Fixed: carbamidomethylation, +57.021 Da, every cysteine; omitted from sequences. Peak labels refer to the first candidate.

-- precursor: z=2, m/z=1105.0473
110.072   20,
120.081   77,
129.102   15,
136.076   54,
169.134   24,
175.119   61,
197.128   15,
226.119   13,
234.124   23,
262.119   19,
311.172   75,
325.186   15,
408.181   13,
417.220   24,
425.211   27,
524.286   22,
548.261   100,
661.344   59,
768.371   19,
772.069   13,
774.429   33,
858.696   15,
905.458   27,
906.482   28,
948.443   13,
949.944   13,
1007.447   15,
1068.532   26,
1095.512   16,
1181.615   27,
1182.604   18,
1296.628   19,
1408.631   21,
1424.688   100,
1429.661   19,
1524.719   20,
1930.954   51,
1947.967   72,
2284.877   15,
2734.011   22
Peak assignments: 120.081: imm F; 136.076: imm Y; 169.134: int PV-CO; 175.119: y1; 197.128: int PV; 234.124: a2; 262.119: b2; 311.172: int PVN; 417.220: y3; 425.211: int PVNN; 548.261: y4; 661.344: y5; 768.371: b7-NH3; 774.429: y6; 905.458: y7; 1068.532: y8; 1181.615: y9; 1296.628: y10; 1424.688: y11; 1930.954: y16-NH3; 1947.967: y16
Peptide call: NFPVNNVQDLYMLLMQNR 99%
PTMs: none | Chemical formula: C97H153N27O28S2 | Calculated monoisotopic mass: 2208.0820 Da | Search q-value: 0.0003 | Neutral mass: 2208.080 Da

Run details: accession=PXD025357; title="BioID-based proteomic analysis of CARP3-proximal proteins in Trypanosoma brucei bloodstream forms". The specimen is from Trypanosoma brucei. Sample details: material: cells; time: bloodstream form. Digestion protease: trypsin. The instrument was Q Exactive. Note that fragments of known charge are reported as if singly charged.